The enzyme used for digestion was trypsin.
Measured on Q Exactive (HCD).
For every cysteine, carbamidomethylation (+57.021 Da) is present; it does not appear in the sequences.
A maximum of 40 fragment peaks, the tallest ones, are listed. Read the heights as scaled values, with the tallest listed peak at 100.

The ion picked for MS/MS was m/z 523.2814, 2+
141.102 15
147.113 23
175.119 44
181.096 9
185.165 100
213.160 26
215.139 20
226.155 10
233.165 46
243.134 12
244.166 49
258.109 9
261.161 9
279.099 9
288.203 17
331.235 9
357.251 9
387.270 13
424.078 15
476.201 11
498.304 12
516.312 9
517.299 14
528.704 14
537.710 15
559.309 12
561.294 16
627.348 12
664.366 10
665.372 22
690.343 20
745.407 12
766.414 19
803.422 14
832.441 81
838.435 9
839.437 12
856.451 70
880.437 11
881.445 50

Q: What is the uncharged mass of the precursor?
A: Evaluating 2 × (m/z − 1.00728) gives 1044.548 Da.

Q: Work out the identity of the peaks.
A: 175.119 [y1], 288.203 [y2], 561.294 [y5], 690.343 [y6], 803.422 [y7], 243.134 [b2], 215.139 [a2]

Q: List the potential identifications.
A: ELLEESGLR
Conf.: almost certain, 99%

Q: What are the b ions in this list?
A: b2.

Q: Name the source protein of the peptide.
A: Oxidized purine nucleoside triphosphate hydrolase (Nudt1, P53369), residues 52 to 60.

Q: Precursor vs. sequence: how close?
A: From the calculated m/z, 523.2798, an error of +3.0 ppm follows.

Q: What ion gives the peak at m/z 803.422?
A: m/z 803.422 is assigned as y7, that is, the last 7 residues (LEESGLR), charge 1+.